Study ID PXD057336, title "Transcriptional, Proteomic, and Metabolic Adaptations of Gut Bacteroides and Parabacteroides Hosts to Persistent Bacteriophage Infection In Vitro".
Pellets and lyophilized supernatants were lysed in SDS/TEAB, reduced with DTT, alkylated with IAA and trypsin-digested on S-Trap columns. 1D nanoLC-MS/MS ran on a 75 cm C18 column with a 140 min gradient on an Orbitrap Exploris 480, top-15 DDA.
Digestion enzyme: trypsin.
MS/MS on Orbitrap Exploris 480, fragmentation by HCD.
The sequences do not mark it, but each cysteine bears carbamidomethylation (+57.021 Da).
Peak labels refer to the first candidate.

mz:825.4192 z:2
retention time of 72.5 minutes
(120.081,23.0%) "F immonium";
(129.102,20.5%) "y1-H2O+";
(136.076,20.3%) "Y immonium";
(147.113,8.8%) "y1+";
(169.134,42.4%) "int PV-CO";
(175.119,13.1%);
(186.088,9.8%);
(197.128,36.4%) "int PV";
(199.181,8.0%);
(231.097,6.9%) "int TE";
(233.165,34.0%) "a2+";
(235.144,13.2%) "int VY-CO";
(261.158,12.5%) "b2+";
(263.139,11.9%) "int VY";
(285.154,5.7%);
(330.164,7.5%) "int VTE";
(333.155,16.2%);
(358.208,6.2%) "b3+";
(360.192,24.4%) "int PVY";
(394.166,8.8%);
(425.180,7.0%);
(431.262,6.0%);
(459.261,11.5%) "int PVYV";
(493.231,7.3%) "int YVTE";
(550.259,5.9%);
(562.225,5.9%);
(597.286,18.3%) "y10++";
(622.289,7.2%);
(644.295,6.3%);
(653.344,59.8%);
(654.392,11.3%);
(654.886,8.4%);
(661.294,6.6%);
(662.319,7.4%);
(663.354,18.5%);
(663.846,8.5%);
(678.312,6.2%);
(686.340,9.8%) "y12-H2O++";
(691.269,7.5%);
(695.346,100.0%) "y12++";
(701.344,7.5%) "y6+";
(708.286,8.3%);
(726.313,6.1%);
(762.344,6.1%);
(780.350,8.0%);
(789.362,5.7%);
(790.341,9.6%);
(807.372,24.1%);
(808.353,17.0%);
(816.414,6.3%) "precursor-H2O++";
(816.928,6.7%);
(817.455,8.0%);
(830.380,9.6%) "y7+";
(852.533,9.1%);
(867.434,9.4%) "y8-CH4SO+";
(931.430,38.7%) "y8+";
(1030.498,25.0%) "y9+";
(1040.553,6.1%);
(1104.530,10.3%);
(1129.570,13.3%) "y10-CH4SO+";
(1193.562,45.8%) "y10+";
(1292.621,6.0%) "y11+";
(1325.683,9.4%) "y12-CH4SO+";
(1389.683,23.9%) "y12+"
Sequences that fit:
  FIPVYVTENM(ox)VGHK	99%
Calculated monoisotopic mass: 1648.8283 Da; Matched intensity: 63%; Bond coverage: 8 of 13; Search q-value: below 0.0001; Residues the ladder does not order: F1-I2, N9-H13